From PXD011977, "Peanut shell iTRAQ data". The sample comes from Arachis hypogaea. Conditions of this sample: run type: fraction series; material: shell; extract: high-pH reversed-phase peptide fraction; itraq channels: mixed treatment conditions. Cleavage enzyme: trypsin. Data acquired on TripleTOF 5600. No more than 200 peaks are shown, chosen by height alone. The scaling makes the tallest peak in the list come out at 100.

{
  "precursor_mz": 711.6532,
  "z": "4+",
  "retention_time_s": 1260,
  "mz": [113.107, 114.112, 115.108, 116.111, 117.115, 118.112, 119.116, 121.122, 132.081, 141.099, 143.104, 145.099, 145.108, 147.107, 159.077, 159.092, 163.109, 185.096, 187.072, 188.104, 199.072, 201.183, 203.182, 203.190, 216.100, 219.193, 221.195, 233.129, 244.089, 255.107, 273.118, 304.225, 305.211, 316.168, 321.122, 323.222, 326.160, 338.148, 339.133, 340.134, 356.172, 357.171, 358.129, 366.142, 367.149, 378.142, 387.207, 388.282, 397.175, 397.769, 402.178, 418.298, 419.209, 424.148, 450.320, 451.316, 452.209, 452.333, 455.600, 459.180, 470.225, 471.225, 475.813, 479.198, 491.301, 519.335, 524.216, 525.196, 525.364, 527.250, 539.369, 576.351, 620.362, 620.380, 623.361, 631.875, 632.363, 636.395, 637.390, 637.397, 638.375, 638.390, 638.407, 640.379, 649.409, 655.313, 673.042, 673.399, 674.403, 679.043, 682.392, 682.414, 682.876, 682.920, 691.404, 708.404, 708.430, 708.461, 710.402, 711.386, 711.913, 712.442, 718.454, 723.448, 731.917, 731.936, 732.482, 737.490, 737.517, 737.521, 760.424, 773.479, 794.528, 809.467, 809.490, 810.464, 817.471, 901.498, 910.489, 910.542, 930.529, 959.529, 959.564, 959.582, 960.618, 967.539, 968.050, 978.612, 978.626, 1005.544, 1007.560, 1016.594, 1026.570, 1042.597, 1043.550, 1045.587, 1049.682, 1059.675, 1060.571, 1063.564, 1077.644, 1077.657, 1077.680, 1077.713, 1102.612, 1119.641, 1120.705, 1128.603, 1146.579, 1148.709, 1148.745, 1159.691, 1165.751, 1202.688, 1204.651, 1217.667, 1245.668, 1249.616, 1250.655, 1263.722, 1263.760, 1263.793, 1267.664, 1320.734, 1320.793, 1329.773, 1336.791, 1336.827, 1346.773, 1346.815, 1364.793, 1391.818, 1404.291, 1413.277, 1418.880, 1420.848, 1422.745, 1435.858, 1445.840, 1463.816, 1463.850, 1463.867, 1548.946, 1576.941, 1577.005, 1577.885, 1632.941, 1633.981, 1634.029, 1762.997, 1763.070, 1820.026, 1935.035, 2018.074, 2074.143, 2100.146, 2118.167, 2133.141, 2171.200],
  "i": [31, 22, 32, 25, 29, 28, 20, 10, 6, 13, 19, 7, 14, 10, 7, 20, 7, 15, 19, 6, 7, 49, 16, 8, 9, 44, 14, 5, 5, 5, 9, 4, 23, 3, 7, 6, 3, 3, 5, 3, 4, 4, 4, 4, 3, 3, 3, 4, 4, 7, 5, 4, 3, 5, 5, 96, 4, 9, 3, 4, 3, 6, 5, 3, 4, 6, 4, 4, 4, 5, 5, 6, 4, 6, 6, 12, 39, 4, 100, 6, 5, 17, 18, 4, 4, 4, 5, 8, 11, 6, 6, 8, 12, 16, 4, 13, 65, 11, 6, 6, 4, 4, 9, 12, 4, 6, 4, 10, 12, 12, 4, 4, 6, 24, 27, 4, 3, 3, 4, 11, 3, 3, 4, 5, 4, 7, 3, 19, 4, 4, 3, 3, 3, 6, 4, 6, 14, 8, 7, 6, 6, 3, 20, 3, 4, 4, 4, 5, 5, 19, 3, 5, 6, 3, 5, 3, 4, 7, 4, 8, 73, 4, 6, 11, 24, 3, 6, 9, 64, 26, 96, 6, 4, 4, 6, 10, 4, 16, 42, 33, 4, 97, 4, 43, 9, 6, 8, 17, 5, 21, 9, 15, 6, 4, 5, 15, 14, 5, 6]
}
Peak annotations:
ion	m/z
y1 +K(+304.21)	451.316
y2 +W	637.397
y3 +A	708.430
y4 +T	809.490
y5 +T	910.542
y9	1267.664
b1 +(+304.21)-K(+304.21)	737.517
b2 +G	794.528
b2++	397.769
b4 +PS	978.612
b5 +V	1077.680
b6 +A	1148.709
b7 +D	1263.760
b8 +T	1364.793
b9 +V	1463.867
b10 +I	1576.941
b11 +G	1633.981
b11++	817.471
b12 +E	1762.997
b13 +G	1820.026
b14++ +N	967.539
y2-NH3	620.380
y3-NH3	691.404
y6-NH3	1007.560
y7-H2O	1063.564
y16-H2O	1935.035
b4-H2O	960.618
b5-H2O	1059.675
b7-H2O++	623.361
b8-H2O	1346.773
b8-NH3++	674.403
b9-H2O	1445.840
b13-H2O++	901.498
b15-NH3	2018.074
b16-H2O	2118.167
a5	1049.682
a8	1336.791
a9	1435.858
a10	1548.946
int AD-CO	159.077
int AD	187.072
int GEG	244.089
int GNT-H2O	255.107
int GNT	273.118
int PSVAD	470.225
Imm-W	159.092
tag ion	305.211
reporter	113.107
reporter	114.112
reporter	115.108
reporter	116.111
reporter	117.115
reporter	118.112
reporter	119.116
reporter	121.122
Assignment: (+304.21)-K(+304.21)GPSVADTVIGEGNTTAWK(+304.21) [99%]
Modifications: an iTRAQ 8-plex tag on the N-terminus, an iTRAQ 8-plex tag on K1 and an iTRAQ 8-plex tag on K19; Formula: C105[13C]21H207N32[15N]3O38; Precursor mass error: -4.2 ppm; Explained intensity: 50%; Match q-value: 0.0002; Measured neutral mass: 2842.584 Da